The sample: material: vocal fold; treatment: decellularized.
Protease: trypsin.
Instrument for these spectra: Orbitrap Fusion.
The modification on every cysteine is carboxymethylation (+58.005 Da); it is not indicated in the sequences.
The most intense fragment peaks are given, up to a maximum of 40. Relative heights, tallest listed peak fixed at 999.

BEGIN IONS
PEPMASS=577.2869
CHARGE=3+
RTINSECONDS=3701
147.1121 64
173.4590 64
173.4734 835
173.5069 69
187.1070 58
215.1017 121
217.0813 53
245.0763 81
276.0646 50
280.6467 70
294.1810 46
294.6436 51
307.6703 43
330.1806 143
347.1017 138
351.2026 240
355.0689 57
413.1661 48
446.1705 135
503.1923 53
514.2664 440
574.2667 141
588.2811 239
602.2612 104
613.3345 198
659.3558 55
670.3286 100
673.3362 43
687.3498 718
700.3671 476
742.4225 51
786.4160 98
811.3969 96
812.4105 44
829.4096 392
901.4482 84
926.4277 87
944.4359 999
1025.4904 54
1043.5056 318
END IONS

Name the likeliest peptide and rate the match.
IKNCAVVDESVYGFK
P(correct): 0.99

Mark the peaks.
* 147.1121 = y1
* 187.1070 = int(SV)
* 215.1017 = int(VD)
* 217.0813 = int(ES)
* 245.0763 = int(DE)
* 276.0646 = int(NC)
* 294.1810 = y2
* 294.6436 = b5 2+
* 347.1017 = int(NCA)
* 351.2026 = y3
* 446.1705 = int(NCAV)
* 514.2664 = y4
* 588.2811 = b5
* 613.3345 = y5
* 659.3558 = a6
* 670.3286 = b6-NH3
* 687.3498 = b6
* 700.3671 = y6
* 786.4160 = b7
* 811.3969 = y7-H2O
* 829.4096 = y7
* 901.4482 = b8
* 926.4277 = y8-H2O
* 944.4359 = y8
* 1025.4904 = y9-H2O
* 1043.5056 = y9